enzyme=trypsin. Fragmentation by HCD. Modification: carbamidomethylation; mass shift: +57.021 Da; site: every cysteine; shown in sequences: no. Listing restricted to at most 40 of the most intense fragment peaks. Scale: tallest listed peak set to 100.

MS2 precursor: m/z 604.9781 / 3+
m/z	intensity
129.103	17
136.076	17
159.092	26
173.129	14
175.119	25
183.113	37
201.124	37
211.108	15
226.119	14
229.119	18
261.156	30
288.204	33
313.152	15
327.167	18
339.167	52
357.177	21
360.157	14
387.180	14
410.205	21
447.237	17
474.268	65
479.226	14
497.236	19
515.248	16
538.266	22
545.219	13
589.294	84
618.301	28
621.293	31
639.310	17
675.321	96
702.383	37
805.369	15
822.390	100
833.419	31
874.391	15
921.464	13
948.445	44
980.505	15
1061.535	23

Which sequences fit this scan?
1) PNTPQTLLDMIDGELR (99%)

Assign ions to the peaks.
y1 at 175.119, int LD-CO at 201.124, int PQ at 226.119, int LD at 229.119, y2 at 288.204, b3 at 313.152, int TPQ at 327.167, int LDM at 360.157, b4 at 410.205, y4 at 474.268, b5 at 538.266, y5 at 589.294, b6-H2O at 621.293, b6 at 639.310, y6 at 702.383, y7 at 833.419, y8 at 948.445, b9 at 980.505, y9 at 1061.535

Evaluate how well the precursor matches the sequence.
Error +2.1 ppm vs. calculated m/z 604.9769.

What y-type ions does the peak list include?
y1, y2, y4, y5, y6, y7, y8 and y9.

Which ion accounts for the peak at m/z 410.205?
The peak at m/z 410.205 is the ion b4, which here means the first 4 residues (PNTP), charge 1+.